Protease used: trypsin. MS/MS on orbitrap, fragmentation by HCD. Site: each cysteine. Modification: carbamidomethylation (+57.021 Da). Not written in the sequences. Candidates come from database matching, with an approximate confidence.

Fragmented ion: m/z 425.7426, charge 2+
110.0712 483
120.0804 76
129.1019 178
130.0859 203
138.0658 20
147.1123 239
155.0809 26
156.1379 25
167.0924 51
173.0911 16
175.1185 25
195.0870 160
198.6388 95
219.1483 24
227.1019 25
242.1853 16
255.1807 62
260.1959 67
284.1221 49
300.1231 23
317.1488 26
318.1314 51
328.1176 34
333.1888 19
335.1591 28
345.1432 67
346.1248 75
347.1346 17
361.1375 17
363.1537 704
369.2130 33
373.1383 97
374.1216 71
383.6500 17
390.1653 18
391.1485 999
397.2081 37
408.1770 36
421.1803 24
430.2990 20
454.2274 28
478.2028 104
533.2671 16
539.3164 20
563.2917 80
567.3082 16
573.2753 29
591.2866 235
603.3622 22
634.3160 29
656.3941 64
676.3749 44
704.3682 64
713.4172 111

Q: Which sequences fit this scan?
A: HGPEGLLK (secure, 99%)

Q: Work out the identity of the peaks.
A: Imm-H at 110.07, y(1)-H2O at 129.10, y(1)-NH3 at 130.09, y(1) at 147.11, a(2) at 167.09, b(2) at 195.09, y(2)-H2O at 242.19, y(2) at 260.20, internal GPE at 284.12, internal PEGL at 397.21, b(4) at 421.18, y(4) at 430.30, b(5) at 478.20, a(6) at 563.29, b(6)-H2O at 573.28, b(6) at 591.29, y(6) at 656.39, a(7) at 676.37, b(7) at 704.37, y(7) at 713.42

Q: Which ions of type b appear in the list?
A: b2, b4, b5, b6 and b7.